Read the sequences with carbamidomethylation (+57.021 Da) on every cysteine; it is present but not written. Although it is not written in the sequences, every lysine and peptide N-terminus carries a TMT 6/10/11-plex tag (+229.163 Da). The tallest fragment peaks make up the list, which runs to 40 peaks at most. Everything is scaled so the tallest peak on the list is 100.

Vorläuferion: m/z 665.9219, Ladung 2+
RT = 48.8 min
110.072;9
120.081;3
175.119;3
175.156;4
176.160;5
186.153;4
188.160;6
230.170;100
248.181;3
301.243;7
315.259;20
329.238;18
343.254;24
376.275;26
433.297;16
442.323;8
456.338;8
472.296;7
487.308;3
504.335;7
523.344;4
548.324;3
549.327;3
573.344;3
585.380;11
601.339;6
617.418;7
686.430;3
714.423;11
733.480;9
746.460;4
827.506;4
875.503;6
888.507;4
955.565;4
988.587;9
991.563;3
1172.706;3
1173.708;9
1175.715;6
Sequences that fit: {"ILEELQK": "uncertain, 40%", "LLEELQK": "uncertain, 40%", "IIEEIQK": "outside chance, 10%", "LIEEIQK": "outside chance, 10%"}
The sequence fits with Ile and with Leu.
Identified fragments (top candidate):
  376.275 y(1)
  504.335 y(2)
  617.418 y(3)
  746.460 y(4)
  875.503 y(5)
  988.587 y(6)
  343.254 b(1)
  456.338 b(2)
  585.380 b(3)
  714.423 b(4)
  827.506 b(5)
  955.565 b(6)
  487.308 y(2)-17
  315.259 a(1)
  686.430 a(4)
  230.170 whole tag

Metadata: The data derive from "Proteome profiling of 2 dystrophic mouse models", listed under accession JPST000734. The sample originates from Mus musculus. The sample was digested using trypsin. Acquisition details: instrument Q Exactive, fragmentation HCD.